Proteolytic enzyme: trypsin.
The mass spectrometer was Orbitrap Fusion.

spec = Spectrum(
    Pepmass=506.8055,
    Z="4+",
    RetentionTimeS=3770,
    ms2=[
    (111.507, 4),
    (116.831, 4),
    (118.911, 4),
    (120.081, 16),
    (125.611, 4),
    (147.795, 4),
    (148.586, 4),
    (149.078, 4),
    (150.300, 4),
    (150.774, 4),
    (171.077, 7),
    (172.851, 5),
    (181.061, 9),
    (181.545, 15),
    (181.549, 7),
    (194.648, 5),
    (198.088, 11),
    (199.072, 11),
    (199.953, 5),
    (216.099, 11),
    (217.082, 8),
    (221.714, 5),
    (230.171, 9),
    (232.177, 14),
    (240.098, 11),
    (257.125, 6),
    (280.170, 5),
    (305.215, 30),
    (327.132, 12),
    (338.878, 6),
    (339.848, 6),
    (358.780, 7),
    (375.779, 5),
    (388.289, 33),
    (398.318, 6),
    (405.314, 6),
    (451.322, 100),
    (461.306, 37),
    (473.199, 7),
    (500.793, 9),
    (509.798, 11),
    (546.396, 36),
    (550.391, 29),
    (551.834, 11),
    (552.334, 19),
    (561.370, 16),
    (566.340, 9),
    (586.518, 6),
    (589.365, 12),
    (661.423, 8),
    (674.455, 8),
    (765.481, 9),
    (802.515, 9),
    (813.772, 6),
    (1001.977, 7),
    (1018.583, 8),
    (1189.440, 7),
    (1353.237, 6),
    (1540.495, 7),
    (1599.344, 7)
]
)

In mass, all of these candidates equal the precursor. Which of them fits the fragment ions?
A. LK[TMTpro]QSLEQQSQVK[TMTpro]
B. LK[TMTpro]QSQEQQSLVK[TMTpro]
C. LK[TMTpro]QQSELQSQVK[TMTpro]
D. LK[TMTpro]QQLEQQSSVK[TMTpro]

C fits best. The matched b and y ions number 6 for A, 6 for B, 9 for C and 5 for D.

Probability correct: 99%
Interpreted peaks:
whole tag: 305.215
y1: 451.322
int(QQSE): 473.199
b6-H2O^2: 500.793
b6^2: 509.798
b2: 546.396
y2: 550.391
b7^2: 566.340
y3-NH3: 661.423
b3: 674.455
y4: 765.481
b4: 802.515
b6: 1018.583